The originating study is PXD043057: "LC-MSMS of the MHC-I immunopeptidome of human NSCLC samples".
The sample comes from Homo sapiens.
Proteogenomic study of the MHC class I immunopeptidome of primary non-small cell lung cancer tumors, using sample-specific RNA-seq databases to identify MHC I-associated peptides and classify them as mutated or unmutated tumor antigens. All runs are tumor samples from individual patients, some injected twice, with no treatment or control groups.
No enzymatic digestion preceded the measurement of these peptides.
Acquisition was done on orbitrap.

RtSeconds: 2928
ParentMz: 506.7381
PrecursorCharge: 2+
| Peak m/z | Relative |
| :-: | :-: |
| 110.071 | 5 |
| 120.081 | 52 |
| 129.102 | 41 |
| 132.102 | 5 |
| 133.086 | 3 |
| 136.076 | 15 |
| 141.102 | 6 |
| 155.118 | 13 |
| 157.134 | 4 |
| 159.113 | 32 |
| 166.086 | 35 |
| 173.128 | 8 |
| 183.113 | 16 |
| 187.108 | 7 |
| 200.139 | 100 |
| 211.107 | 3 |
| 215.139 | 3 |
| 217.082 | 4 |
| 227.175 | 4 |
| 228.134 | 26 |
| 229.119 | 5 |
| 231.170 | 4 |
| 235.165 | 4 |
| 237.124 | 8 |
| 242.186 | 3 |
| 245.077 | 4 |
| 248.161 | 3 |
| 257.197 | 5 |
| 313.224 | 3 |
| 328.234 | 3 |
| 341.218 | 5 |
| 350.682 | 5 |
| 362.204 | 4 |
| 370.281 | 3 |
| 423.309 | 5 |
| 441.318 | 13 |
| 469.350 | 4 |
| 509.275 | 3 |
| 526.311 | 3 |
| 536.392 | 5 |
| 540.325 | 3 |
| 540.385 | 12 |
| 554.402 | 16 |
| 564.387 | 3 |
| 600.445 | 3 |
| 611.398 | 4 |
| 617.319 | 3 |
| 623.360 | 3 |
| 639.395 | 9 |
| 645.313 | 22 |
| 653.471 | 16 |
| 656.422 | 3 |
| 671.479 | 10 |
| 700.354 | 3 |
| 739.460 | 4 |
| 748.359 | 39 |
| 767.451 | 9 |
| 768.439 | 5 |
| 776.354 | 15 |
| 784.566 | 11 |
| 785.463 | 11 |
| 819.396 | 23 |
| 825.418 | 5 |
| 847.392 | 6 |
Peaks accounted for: 120.081 -> imm F | 748.359 -> a7 | 166.086 -> y1 | 819.396 -> a8 | 645.313 -> b6 | 776.354 -> b7 | 237.124 -> y2 | 847.392 -> b8 | 617.319 -> a6
Proposed peptide: TQRMAGMAF (fairly high, 90%)
Elemental formula: C42H69N13O12S2
Share of listed intensity explained: 28%
Backbone bonds with an ion: 3 of 8
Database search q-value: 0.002
Source protein: Formin-like protein 3 (FMNL3, Q8IVF7)
Residues: 724-732
Observed mass: 1011.462 Da
Residues whose order the peaks leave open: T1-G6